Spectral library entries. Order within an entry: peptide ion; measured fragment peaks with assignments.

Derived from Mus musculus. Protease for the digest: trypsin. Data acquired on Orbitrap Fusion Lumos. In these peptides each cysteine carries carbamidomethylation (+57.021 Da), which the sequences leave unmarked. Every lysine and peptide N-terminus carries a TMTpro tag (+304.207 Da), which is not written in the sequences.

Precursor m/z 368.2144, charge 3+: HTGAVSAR
110.071 | 100 Imm-H; 112.087 | 7 Imm-R-NH3;
115.086 | 6; 116.070 | 6;
120.069 | 4; 136.076 | 4;
158.092 | 17 y1-NH3; 159.076 | 6 int TG;
167.092 | 4; 175.119 | 41 y1;
195.087 | 5; 207.643 | 30;
221.103 | 4; 221.640 | 8 b1++;
229.129 | 4 y2-NH3; 230.170 | 6;
232.140 | 10; 248.194 | 4;
257.161 | 4; 305.214 | 27 whole tag;
316.162 | 4 y3-NH3; 322.241 | 5;
323.225 | 10; 333.188 | 7 y3;
345.224 | 4; 348.256 | 4;
350.201 | 5; 350.251 | 8;
376.252 | 6; 414.278 | 9 a1;
432.256 | 5 y4; 442.273 | 13 b1;
446.272 | 10; 451.320 | 8;
463.284 | 8; 503.294 | 4 y5;
520.305 | 9; 560.315 | 10 y6;
582.332 | 5 b3-H2O; 661.363 | 4 y7
Assignment confidence: 99%

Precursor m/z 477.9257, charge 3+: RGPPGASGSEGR
110.071 | 21; 112.087 | 8 Imm-R-NH3;
114.091 | 8; 158.092 | 16 y1-NH3;
175.119 | 42 y1; 215.114 | 6 y2-NH3;
230.170 | 10; 232.140 | 28 y2;
289.162 | 6; 305.214 | 13 whole tag;
403.229 | 7; 445.754 | 24;
445.771 | 20; 451.320 | 18;
492.781 | 7 b8++; 495.833 | 11;
501.310 | 31 b2-NH3; 533.267 | 6;
536.297 | 7 b9++; 592.268 | 13 y6;
618.321 | 9; 663.306 | 6 y7;
720.326 | 14 y8; 733.375 | 10;
735.382 | 15; 795.432 | 16;
817.379 | 31 y9; 888.522 | 9;
914.431 | 12 y10; 917.521 | 9;
971.453 | 32 y11; 1043.500 | 11;
1199.624 | 8; 1256.614 | 19;
1259.619 | 9; 1271.626 | 26;
1275.640 | 100; 1300.625 | 11;
1431.762 | 39 p; 1751.898 | 8
Assignment confidence: 99%

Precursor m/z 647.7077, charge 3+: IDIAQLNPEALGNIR
110.071 | 5; 120.081 | 14;
136.076 | 6; 175.119 | 12 y1;
199.108 | 8 int PE-CO; 200.103 | 6 int AQ;
227.103 | 11 int PE; 230.170 | 10;
298.140 | 12 int PEA; 305.214 | 12 whole tag;
418.298 | 17 b1; 451.320 | 20;
459.267 | 16 y4; 491.278 | 5;
533.325 | 76 b2; 535.268 | 14;
548.374 | 6; 572.351 | 13 y5;
602.419 | 7; 604.362 | 7;
618.415 | 7 a3; 643.388 | 39 y6;
717.446 | 61 b4; 734.472 | 8;
754.420 | 9 y7-H2O; 772.430 | 20 y7;
817.509 | 8 a5; 845.504 | 46 b5;
852.458 | 5 y8-NH3; 869.483 | 100 y8;
958.589 | 6 b6; 966.502 | 6 y9-NH3;
983.525 | 22 y9; 988.599 | 5;
994.494 | 15; 1096.608 | 8 y10;
1138.667 | 6; 1294.796 | 7;
1630.961 | 7; 1785.081 | 7
Assignment confidence: 98%

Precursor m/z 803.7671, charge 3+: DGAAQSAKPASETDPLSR
158.092 | 2 y1-NH3; 175.118 | 11 y1;
183.149 | 4 int PL-CO; 211.143 | 3 int PL;
230.170 | 10; 232.176 | 2;
245.124 | 4 y2-NH3; 262.150 | 3 y2;
298.175 | 2 int PLS; 305.214 | 10 whole tag;
388.287 | 7; 420.241 | 7 b1;
451.319 | 7; 454.277 | 5 y4-H2O;
455.260 | 8 y4-NH3; 472.287 | 100 y4;
477.262 | 2 b2; 520.305 | 2 a3;
522.357 | 2; 548.299 | 8 b3;
601.246 | 3 int PASETD; 619.336 | 5 b4;
688.362 | 3 y6; 707.437 | 3;
747.396 | 4 b5; 816.415 | 2 b6-H2O;
834.426 | 4 b6; 905.460 | 2 b7;
922.492 | 4 y15-H2O++; 975.471 | 1 y9;
1054.510 | 2 y10-H2O; 1072.527 | 22 y10;
1127.587 | 6; 1177.630 | 2;
1182.650 | 7; 1309.772 | 3 a8;
1337.767 | 6 b8; 1780.882 | 4;
1938.003 | 4 b14; 2409.286 | 4 p
Assignment confidence: 99%

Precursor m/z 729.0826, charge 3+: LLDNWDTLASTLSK
120.080 | 17; 136.075 | 9;
159.091 | 28 Imm-W; 213.087 | 26;
217.081 | 9 int DT; 230.170 | 15;
254.149 | 15; 274.103 | 9;
305.214 | 20 whole tag; 360.156 | 21;
388.287 | 8; 390.303 | 11 a1;
418.298 | 59 b1; 439.255 | 12;
443.290 | 8; 451.320 | 55 y1;
517.367 | 100; 531.383 | 20 b2;
538.352 | 48 y2; 615.422 | 8;
646.409 | 22 b3; 649.347 | 16;
651.436 | 18 y3; 675.436 | 15;
752.483 | 9 y4; 760.452 | 60 b4;
762.432 | 35; 776.448 | 8;
788.520 | 46; 839.516 | 12 y5;
841.590 | 13; 876.517 | 7;
946.530 | 9 b5; 998.528 | 13;
1044.531 | 13 b6-NH3; 1061.558 | 17 b6;
1127.569 | 11; 1144.594 | 24 b7-H2O;
1162.606 | 35 b7; 1230.714 | 19
Assignment confidence: 99%